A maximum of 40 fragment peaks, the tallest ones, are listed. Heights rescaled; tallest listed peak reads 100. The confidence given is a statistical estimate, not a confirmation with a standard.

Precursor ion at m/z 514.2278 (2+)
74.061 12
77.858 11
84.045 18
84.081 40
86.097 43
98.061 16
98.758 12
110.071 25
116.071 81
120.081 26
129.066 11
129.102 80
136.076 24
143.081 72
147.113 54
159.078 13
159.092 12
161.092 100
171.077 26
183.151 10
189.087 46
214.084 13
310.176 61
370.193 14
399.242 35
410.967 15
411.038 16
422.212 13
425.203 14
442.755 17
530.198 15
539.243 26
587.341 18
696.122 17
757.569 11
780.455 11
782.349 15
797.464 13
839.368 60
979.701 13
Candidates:
- STGGWNDYK, 99%
Elemental formula: C45H62N12O16
Precursor error: +0.4 ppm
Share of listed intensity explained: 50%
Cleavages seen: 6 of 8
From protein: Trinucleotide repeat-containing gene 6B protein (Tnrc6b, Q8BKI2)
Species: Mus musculus
Precursor neutral mass: 1026.441 Da
Interpreted peaks: Imm-T = 74.061 | Imm-K-NH3 = 84.081 | y1-H2O = 129.102 | Imm-Y = 136.076 | y1 = 147.113 | Imm-W = 159.092 | a2 = 161.092 | b2-H2O = 171.077 | b2 = 189.087 | y2 = 310.176 | y3 = 425.203 | y4 = 539.243 | y6 = 782.349 | y7 = 839.368

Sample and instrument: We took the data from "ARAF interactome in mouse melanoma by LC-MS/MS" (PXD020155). Taxonomy: Mus musculus. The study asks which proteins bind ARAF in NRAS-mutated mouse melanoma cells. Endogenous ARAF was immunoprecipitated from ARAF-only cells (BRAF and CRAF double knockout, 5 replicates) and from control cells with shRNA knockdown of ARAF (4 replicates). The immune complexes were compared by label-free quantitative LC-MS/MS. Recorded for this sample: strain: NRAS-mutated mouse melanoma cells; material: cultured melanoma cells; medium: HAM F-12 with 10% fetal bovine serum; extract: anti-ARAF immunoprecipitation, on-bead tryptic digest. Digest: trypsin. Instrument: Q Exactive HF-X, HCD.